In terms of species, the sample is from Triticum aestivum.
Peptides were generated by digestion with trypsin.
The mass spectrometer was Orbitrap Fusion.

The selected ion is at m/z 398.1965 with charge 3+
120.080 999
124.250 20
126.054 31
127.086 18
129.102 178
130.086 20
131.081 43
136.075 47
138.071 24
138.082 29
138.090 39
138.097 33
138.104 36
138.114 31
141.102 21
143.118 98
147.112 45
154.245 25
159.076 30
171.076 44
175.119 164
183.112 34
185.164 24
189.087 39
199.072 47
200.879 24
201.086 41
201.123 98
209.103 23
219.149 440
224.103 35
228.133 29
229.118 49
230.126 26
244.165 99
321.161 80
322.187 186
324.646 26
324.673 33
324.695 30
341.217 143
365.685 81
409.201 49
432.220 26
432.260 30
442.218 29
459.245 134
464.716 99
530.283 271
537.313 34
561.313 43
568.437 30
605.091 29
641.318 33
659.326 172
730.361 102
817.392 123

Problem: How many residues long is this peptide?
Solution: Its length is 10 residues.

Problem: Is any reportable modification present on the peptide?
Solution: No, none.

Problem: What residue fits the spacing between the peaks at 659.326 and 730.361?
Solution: The spacing comes out at 71.035. That corresponds to alanine (A), residue mass 71.037.

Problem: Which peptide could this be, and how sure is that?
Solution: FVESAEAHFR
Confidence: 0.99
Lower-ranked matches: none found

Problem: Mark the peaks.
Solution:
120.08	immonium F
219.15	a2
530.28	y4
322.19	y2
659.33	y5
175.12	y1
459.25	y3
817.39	y7
730.36	y6
464.72	y8-H2O 2+
201.12	internal-VE-CO
365.69	y6 2+
321.16	y5-H2O 2+
229.12	internal-VE
409.20	y7 2+
131.08	internal-SA-CO
201.09	internal-AE
641.32	y5-H2O
159.08	internal-SA
442.22	y3-NH3
230.13	y3 2+
209.10	internal-AH

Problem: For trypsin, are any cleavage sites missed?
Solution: None.

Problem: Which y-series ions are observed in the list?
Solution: y1, y2, y3, y4, y5, y6 and y7.

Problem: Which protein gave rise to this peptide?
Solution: Ribosomal protein (CFC21_012140, A0A9R1IWT2), residues 148 to 157 (other genes whose proteins hold it: 1).

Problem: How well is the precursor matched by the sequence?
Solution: m/z (calc) = 398.1964; error = +0.3 ppm.